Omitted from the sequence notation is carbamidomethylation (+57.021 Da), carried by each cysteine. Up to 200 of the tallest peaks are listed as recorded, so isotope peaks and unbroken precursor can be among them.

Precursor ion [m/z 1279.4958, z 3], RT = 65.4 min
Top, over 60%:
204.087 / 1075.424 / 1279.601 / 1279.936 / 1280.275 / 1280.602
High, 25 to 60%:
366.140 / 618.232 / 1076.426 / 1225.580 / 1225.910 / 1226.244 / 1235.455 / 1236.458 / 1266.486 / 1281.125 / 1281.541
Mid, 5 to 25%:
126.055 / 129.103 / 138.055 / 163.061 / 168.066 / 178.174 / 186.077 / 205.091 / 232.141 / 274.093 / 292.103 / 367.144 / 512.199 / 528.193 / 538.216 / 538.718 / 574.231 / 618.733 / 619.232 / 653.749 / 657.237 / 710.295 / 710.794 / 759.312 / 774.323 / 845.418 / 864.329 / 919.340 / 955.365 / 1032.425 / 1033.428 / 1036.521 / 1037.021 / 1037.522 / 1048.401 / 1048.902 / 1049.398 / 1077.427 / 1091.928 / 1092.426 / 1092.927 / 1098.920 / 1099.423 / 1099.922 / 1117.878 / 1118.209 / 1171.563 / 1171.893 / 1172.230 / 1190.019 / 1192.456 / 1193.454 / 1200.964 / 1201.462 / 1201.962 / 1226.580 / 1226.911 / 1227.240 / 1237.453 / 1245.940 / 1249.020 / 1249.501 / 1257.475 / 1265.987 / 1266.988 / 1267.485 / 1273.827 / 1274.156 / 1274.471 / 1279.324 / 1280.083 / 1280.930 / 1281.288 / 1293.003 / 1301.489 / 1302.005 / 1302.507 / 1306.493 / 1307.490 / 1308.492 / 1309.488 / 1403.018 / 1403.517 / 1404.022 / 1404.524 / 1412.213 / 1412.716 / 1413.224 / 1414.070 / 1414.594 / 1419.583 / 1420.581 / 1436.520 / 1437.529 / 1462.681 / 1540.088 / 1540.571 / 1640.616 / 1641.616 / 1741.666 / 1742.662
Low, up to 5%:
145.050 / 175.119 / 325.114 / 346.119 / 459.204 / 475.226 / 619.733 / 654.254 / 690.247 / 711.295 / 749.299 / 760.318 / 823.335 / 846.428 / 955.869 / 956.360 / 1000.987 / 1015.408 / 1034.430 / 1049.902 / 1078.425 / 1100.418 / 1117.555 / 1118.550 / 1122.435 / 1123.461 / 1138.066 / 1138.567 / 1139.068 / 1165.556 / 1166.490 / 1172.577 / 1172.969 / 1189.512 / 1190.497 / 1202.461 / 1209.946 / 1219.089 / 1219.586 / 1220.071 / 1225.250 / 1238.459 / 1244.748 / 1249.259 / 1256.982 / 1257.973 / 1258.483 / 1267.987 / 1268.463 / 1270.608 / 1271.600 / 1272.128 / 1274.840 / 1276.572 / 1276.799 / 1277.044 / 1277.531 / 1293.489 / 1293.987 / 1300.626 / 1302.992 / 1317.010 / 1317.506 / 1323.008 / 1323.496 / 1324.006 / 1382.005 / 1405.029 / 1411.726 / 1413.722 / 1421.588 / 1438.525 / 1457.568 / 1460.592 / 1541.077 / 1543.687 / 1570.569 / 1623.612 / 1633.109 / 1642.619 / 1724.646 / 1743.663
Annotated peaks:
- y1 +R, 175.119
- y2 +G, 232.141
- y4 +DQ, 475.226
- y6 +CN, 749.299
- y7 +D, 864.329
- y9 +PN, 1075.424
- y9^2, 538.216
- y10 +C, 1235.455
- y10^2, 618.232
- y11 +A, 1306.493
- y11^2, 653.749
- y12 +L, 1419.583
- y12^2, 710.295
- y13^2 +Q, 774.323
- y16^2 +DCS, 955.365
- y18^2 +GE, 1048.401
- y19^2 +T, 1098.920
- y21^2 +GF, 1200.964
- y23^2 +DE, 1323.008
- y24^2 +C, 1403.018
- b3 +GQC, 346.119
- b4 +L, 459.204
- b5 +D, 574.231
- b7 +GQ, 759.312
- b8 +C, 919.340
- b9 +I, 1032.425
- b10 +C, 1192.456
- b12 +DE, 1436.520
- b14 +GF, 1640.616
- b15 +T, 1741.666
- y22-NH3^2, 1256.982
- b9-NH3, 1015.408
- b15-NH3, 1724.646
- y9^2+i, 538.718
- y10^2+i, 618.733
- y10^2+2i, 619.232
- y10^2+3i, 619.733
- y11^2+i, 654.254
- y12^2+i, 710.794
- y12^2+2i, 711.295
- b7+i, 760.318
- y16^2+i, 955.869
- b9+i, 1033.428
- b9+2i, 1034.430
- y18^2+i, 1048.902
- y18^2+2i, 1049.398
- y18^2+3i, 1049.902
- y9+i, 1076.426
- y9+2i, 1077.427
- y9+3i, 1078.425
- y19^2+i, 1099.423
- y19^2+2i, 1099.922
- y19^2+3i, 1100.418
- b10+i, 1193.454
- y21^2+i, 1201.462
- y21^2+2i, 1201.962
- y21^2+3i, 1202.461
- y10+i, 1236.458
- y10+2i, 1237.453
- y10+3i, 1238.459
- y22-NH3^2+i, 1257.475
- y22-NH3^2+2i, 1257.973
- y22-NH3^2+3i, 1258.483
- y11+i, 1307.490
- y11+2i, 1308.492
- y11+3i, 1309.488
- y24^2+i, 1403.517
- y24^2+2i, 1404.022
- y24^2+3i, 1404.524
- y12+i, 1420.581
- y12+2i, 1421.588
- b12+i, 1437.529
- b12+2i, 1438.525
- b14+i, 1641.616
- b14+2i, 1642.619
- b15+i, 1742.662
- b15+2i, 1743.663
Best hit: GQCLDGQCICDEGFTGEDCSQLACPNDCNDQGR
Confidence in the match: very high, 99%
Modifications: only the fixed ones; Elemental formula: C146H226N48O62S6; Theoretical neutral mass: 3835.4331 Da; Cleavages seen: 21 of 32; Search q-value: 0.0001; From protein: Tenascin (Tnc, Q80YX1); Location: 198-230; Taxon: Mus musculus; Measured neutral mass: 3835.466 Da

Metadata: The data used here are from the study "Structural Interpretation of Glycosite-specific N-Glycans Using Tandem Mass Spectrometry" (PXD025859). The study develops StrucGP, an algorithm for interpreting site-specific N-glycan structures on intact glycopeptides from tandem mass spectra. Intact glycopeptides from mouse brain, Drosophila cells and a mixture of four standard glycoproteins were analysed, using different combinations of desalting and enrichment columns and exoglycosidase digestions (sialidase, fucosidase, hexosaminidase, galactosidase) to validate the structure assignments. Sample details: organism: Mus musculus; material: brain; treatment: untreated; extract: MAX glycopeptide enrichment. The sample was digested using trypsin. Instrument: Orbitrap Fusion Lumos; fragmentation: HCD.